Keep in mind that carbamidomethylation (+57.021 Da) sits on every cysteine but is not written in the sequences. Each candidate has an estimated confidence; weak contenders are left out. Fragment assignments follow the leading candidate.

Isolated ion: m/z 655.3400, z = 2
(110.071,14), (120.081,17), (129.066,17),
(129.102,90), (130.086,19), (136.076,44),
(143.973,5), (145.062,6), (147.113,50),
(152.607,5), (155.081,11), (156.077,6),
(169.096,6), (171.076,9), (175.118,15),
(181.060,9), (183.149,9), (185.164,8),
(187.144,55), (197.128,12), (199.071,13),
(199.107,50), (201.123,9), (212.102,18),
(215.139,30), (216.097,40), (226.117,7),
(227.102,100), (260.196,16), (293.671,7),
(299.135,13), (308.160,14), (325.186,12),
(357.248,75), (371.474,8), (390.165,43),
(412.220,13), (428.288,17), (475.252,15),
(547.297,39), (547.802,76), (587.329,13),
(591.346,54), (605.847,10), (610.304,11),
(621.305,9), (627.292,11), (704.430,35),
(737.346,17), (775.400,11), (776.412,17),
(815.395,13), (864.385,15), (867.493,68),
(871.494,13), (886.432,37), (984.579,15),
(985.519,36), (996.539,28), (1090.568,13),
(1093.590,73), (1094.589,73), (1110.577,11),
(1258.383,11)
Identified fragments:
129.102,y1-H2O
130.086,y1-NH3
136.076,Imm-Y
147.113,y1
199.071,b2-NH3
216.097,b2
260.196,y2
357.248,y3
390.165,int. PEY
428.288,y4
547.297,y9^2
547.802,y9^2 isotope
591.346,y5
704.430,y6
737.346,int. PEYIYA
864.385,b7-NH3
867.493,y7
996.539,y8
1093.590,y9
1094.589,y9 isotope
Peptide call: TNPEYIYAPLK via the M+1 peak, likely, 80% / TN(+0.98)PEYIYAPLK, unlikely, 10%
The extra dalton could be deamidation or an isotope peak.
Observed mass: 1308.665 Da (M+1 peak)

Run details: Derived from Homo sapiens. Digested with trypsin. Fragmentation = HCD.